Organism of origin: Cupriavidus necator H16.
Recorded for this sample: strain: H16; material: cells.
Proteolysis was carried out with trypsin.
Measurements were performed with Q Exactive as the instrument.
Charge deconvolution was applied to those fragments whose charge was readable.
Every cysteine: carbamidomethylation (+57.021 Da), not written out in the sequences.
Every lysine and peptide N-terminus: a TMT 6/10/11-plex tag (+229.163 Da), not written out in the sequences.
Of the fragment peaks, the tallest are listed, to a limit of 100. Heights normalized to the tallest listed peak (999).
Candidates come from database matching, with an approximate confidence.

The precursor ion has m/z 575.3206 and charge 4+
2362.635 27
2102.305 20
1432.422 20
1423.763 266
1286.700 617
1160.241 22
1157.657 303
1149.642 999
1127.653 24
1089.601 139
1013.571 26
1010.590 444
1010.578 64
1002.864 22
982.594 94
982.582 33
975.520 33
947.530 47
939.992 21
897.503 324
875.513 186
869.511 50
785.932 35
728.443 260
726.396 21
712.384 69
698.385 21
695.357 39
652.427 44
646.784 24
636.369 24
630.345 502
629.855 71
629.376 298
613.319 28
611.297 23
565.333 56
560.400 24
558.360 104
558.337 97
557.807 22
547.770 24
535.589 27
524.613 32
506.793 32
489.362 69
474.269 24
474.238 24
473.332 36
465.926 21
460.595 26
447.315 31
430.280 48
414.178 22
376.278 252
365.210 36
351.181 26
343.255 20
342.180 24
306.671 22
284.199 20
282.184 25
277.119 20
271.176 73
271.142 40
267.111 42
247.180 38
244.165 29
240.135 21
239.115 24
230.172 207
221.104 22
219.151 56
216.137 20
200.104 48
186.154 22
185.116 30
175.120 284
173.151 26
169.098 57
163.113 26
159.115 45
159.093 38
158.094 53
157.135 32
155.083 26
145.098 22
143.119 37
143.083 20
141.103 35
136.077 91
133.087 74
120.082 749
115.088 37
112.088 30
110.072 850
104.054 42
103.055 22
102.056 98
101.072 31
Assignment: REDVPALFEHFVAQAALR (prob. 99%)
PTMs: only the fixed ones
Bonds covered: 12 of 17
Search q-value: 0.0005
Species: Cupriavidus necator
Precursor neutral mass: 2297.253 Da
Assignments: imm. Q (101.072), imm. E (102.056), imm. H (110.072), imm. R-17 (112.088), int AA-28 (115.088), imm. F (120.082), int PA-28 (141.103), int AA (143.083), y1-17 (158.094), int PA (169.098), y1 (175.120), int AQ (200.104), cleaved tag (230.172), int EH-28 (239.115), int EH (267.111), int AQA (271.142), y2-17 (271.176), int FE (277.119), int PAL (282.184), b3-18^2+ (306.671), int AQAA (342.180), b4^2+ (365.210), int FEH (414.178), y4 (430.280), y9^2+ (506.793), y5 (558.337), b3-17 (613.319), y6 (629.376), b3 (630.345), int PALFEH (695.357), b10^2+ (712.384), y7 (728.443), a6 (869.511), y8 (875.513), b6 (897.503), a7 (982.594), b7 (1010.578), prec^2+ (1149.642), b8 (1157.657), b9 (1286.700), b10 (1423.763)